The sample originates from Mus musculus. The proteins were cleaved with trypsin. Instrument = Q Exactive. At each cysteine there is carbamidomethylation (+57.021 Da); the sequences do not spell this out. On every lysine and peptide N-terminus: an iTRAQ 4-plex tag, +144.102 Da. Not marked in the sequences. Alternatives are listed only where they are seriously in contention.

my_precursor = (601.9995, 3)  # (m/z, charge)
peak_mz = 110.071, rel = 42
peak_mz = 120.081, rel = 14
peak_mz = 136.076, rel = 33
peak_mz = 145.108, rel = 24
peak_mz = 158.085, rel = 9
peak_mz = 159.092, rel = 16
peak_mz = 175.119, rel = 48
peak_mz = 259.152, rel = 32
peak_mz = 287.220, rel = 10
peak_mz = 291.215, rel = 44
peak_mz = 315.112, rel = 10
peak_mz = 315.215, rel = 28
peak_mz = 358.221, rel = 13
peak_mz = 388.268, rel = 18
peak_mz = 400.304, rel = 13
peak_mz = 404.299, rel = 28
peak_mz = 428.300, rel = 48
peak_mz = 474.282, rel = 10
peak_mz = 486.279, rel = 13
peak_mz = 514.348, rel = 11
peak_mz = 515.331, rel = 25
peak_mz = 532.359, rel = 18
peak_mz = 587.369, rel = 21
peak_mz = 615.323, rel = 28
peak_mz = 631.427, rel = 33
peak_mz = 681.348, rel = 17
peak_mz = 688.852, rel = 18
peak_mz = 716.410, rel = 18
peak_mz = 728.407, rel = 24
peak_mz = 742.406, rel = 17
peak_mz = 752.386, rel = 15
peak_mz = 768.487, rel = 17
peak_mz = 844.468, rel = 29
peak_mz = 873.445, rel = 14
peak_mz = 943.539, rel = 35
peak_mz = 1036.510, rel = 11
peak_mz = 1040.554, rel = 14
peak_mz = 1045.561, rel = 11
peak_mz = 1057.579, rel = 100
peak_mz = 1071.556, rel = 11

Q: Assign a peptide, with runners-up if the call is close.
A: GLLPGCMYHVQLK - 0.99

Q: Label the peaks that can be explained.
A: 110.071 [immonium H]; 136.076 [immonium Y]; 145.108 [intact tag]; 287.220 [a2]; 291.215 [y1]; 315.112 [internal PGC]; 315.215 [b2]; 400.304 [a3]; 404.299 [y2]; 428.300 [b3]; 514.348 [y3-H2O]; 515.331 [y3-NH3]; 532.359 [y3]; 631.427 [y4]; 688.852 [y10++]; 742.406 [b6]; 768.487 [y5]; 873.445 [b7]; 1036.510 [b8]; 1045.561 [y7-NH3]